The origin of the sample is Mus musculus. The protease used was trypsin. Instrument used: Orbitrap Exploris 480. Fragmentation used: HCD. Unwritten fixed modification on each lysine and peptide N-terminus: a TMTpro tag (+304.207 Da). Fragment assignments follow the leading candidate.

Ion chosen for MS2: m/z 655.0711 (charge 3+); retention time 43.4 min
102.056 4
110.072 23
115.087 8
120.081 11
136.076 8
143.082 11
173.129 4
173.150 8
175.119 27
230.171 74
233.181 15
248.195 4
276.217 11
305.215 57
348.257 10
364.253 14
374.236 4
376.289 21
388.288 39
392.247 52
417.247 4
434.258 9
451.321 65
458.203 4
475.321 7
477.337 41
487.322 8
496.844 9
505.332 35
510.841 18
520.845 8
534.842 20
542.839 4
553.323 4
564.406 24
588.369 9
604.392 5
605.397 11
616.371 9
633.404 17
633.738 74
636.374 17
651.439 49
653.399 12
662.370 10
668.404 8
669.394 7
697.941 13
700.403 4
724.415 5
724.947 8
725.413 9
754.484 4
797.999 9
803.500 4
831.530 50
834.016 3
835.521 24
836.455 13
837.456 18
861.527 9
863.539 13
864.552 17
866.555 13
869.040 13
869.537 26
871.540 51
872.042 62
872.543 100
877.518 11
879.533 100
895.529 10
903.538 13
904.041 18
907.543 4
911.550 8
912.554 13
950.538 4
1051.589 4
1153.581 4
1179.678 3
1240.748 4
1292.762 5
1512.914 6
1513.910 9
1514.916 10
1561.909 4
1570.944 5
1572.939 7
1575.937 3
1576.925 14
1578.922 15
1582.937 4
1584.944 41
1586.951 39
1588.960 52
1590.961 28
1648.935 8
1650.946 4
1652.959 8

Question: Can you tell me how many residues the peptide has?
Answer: 9 residues long.

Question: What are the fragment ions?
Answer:
451.321: y_1
564.406: y_2
651.439: y_3
895.529: y_5
392.247: b_1
505.332: b_2
636.374: b_3
534.842: b_4++
700.403: b_7++
831.530: y_5-CH4SO
877.518: y_5-H2O
487.322: b_2-H2O
364.253: a_1
477.337: a_2
633.738: parent-CH4SO+++
305.215: cleaved tag

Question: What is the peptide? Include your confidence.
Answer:
* SIMKPM[+15.9949]SLK [0.95]